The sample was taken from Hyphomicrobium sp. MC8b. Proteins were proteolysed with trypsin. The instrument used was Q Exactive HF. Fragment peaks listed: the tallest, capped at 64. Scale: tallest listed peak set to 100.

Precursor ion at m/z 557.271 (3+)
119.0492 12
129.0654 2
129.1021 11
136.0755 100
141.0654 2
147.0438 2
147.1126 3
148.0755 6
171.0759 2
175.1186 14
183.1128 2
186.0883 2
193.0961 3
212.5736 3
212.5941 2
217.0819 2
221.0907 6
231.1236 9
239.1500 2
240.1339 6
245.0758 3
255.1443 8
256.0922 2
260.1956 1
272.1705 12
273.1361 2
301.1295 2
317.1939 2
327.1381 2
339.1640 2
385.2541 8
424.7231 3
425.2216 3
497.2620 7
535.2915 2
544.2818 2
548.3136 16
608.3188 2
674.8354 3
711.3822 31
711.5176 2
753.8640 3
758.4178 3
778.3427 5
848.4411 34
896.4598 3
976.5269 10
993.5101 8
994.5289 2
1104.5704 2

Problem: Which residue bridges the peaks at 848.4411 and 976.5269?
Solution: The residue mass of lysine (K) is 128.0950, which matches the gap of 128.0858.

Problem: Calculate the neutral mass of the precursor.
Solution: 1668.791 Da [(m/z − 1.00728) × 3].

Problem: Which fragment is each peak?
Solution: 136.0755 imm Y, 175.1186 y1, 193.0961 a2, 217.0819 TD internal, 221.0907 b2, 245.0758 DE internal, 255.1443 y2-NH3, 272.1705 y2, 301.1295 HY internal, 385.2541 y3, 424.7231 y6^2, 425.2216 y6^2 M+1, 544.2818 y8-NH3^2, 548.3136 y4, 608.3188 y9-H2O^2, 674.8354 y10^2, 711.3822 y5, 753.8640 y12^2, 848.4411 y6, 976.5269 y7

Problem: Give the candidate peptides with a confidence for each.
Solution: YGTDEQKHYYLPR
Match confidence: 99%

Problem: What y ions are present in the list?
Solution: y1, y2, y3, y4, y5, y6, y7, y10 and y12.

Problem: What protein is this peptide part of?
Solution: Acyl-coenzyme A dehydrogenase (SAMN04488557_4122, A0A1I7NWQ1, Hyphomicrobium facile), residues 259 to 271 (shared; other genes: 1).

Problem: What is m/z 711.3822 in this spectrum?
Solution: m/z: 711.3822 | Ion: y5 | Description: the last 5 residues (YYLPR), charge 1+

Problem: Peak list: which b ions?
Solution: b2.